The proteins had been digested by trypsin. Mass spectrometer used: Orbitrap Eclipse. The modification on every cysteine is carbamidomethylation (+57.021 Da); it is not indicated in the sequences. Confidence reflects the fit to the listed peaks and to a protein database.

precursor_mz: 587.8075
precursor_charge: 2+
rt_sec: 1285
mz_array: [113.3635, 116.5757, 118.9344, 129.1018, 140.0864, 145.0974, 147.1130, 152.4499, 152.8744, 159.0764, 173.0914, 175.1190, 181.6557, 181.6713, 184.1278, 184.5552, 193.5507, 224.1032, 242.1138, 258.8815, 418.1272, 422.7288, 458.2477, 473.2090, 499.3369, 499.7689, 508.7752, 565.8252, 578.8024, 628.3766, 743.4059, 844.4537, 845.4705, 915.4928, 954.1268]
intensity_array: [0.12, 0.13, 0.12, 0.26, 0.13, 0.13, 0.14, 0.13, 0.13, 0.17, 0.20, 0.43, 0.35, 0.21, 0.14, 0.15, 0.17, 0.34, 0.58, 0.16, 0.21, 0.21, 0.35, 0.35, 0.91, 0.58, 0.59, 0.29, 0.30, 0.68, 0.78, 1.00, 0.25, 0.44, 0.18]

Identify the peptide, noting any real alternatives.
ASTATDEPVKR (0.99)

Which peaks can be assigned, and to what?
y1 = 175.12, y4 = 499.34, y5 = 628.38, y6 = 743.41, y7 = 844.45, y7²⁺ = 422.73, y8 = 915.49, y8²⁺ = 458.25, y9²⁺ = 508.78, b2 = 159.08, y9-H2O²⁺ = 499.77, b3-H2O = 242.11, parent-H2O²⁺ = 578.80, int TA-CO = 145.10, int TA = 173.09

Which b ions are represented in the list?
b2.

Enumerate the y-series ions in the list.
y1, y4, y5, y6, y7, y8 and y9.

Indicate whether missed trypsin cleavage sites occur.
Cleavage was missed after K10, for a total of 1.